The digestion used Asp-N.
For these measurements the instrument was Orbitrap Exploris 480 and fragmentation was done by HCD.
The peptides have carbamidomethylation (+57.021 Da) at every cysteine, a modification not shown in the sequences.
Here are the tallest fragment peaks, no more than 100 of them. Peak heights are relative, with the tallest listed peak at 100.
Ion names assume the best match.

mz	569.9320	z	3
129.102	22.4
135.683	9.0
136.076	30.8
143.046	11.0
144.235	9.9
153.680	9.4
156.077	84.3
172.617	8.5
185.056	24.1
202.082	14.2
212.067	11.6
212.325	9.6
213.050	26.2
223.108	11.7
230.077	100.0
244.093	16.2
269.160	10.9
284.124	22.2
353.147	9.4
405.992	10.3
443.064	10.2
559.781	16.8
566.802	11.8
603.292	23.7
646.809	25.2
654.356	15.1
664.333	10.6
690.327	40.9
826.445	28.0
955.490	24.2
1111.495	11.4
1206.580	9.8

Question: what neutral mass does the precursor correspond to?
M = (m/z − 1.00728) × 3 = 1706.774 Da.

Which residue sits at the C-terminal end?
H (histidine).

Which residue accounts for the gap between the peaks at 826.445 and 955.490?
The peaks are 129.045 apart, matching glutamate (E) with residue mass 129.043.

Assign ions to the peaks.
136.076 [immonium Y] | 156.077 [y1] | 202.082 [a2] | 212.067 [b2-H2O] | 213.050 [b2-NH3] | 230.077 [b2] | 269.160 [y2] | 559.781 [y9²⁺] | 603.292 [y10²⁺] | 646.809 [y11²⁺] | 654.356 [y5] | 690.327 [y12²⁺] | 826.445 [y7] | 955.490 [y8]

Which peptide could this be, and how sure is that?
DNVSSSYEATKQELH
Confidence: near certain

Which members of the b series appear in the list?
b2.

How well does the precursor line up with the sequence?
The expected m/z is 569.9322, making the error -0.3 ppm.

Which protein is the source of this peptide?
Protein Spindly (LOC113495390, A0A7E5VNI9), residues 35 to 49.

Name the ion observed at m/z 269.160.
What appears at m/z 269.160 is y2, namely the last 2 residues (LH), charge 1+.